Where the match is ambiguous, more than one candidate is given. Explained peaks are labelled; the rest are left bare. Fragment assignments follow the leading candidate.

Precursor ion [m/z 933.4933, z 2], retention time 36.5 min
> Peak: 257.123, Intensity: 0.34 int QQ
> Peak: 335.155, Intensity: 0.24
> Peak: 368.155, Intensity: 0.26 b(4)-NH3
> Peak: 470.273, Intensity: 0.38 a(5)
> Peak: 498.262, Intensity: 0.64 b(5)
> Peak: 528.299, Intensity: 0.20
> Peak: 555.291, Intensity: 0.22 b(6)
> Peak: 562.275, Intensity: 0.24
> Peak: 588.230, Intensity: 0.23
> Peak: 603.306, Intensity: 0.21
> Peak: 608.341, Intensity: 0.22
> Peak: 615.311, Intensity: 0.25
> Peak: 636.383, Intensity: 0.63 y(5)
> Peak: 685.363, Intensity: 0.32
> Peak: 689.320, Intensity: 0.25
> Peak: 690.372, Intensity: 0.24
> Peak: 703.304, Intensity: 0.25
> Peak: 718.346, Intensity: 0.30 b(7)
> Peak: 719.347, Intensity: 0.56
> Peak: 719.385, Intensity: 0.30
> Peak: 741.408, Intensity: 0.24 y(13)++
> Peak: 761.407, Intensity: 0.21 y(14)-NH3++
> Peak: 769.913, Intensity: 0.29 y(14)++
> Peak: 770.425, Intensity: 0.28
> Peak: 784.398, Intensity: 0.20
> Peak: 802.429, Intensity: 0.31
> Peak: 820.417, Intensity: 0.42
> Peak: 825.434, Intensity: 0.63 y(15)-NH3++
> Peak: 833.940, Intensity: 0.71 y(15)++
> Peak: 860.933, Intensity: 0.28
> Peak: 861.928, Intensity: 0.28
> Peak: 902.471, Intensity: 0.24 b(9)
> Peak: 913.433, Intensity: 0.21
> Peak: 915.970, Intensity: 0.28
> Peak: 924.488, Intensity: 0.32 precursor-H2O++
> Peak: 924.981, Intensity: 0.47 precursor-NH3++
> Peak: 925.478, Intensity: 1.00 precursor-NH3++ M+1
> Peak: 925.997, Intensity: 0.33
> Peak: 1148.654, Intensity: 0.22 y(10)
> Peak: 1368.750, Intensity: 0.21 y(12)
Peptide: AQQGIGYLAQEASVFRK, probability 99%
Modifications: none
Elemental formula: C83H132N24O25
Calculated monoisotopic mass: 1864.9795 Da
Explained intensity: 54%
Backbone bonds with an ion: 8 of 16
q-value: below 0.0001
Source protein: ABC transporter-like protein (lptB_1, A0A1G5JCM5)
Residues: 75-91
Precursor neutral mass: 1864.972 Da

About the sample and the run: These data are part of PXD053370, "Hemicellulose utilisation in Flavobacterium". The sample analysed here came from Flavobacterium sp. F52. Experimental condition: material: whole cells; medium: minimal A medium with glucose. The digestion used trypsin. Run on Orbitrap Fusion.